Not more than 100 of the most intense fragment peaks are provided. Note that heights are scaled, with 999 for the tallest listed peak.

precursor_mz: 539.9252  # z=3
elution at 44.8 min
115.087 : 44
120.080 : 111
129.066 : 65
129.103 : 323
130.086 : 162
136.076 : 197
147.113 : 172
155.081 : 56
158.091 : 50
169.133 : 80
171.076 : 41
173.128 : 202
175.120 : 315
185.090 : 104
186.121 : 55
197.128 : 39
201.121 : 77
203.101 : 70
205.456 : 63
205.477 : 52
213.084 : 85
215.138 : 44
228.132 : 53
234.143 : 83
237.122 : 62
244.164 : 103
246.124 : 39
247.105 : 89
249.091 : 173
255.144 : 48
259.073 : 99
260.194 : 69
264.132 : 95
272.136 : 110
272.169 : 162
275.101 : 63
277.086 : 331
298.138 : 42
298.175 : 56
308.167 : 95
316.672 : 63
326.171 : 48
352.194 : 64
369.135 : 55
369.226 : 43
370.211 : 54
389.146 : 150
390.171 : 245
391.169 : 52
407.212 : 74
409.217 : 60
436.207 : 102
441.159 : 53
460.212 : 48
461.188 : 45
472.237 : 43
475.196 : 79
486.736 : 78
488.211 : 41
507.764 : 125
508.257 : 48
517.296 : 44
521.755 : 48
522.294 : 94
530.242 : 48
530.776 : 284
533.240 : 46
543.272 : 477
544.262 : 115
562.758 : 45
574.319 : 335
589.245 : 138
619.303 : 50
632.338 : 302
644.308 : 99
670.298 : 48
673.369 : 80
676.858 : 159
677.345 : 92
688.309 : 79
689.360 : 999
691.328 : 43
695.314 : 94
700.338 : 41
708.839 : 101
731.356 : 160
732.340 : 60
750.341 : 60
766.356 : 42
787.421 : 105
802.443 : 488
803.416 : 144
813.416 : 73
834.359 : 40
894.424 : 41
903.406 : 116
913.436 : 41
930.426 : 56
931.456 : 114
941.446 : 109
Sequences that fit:
1) TTEEQVQASTPC(pam)PR - moderate
Ion assignments: y1 = 175.12; y2 = 272.17; y4 = 543.27; y4²⁺ = 272.14; y5 = 644.31; y6 = 731.36; y8 = 930.43; b2 = 203.10; b4 = 461.19; b5 = 589.25; b6 = 688.31; y1-NH3 = 158.09; y2-NH3 = 255.14; y8-NH3 = 913.44; y13-NH3²⁺ = 750.34; b2-H2O = 185.09; b6-H2O = 670.30

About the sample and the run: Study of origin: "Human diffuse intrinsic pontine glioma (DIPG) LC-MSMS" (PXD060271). The analysed material came from Homo sapiens. Experimental condition: material: cells; extract: anti-Flag immunoprecipitation. Enzyme used for proteolysis: trypsin. Instrument: Q Exactive HF, HCD.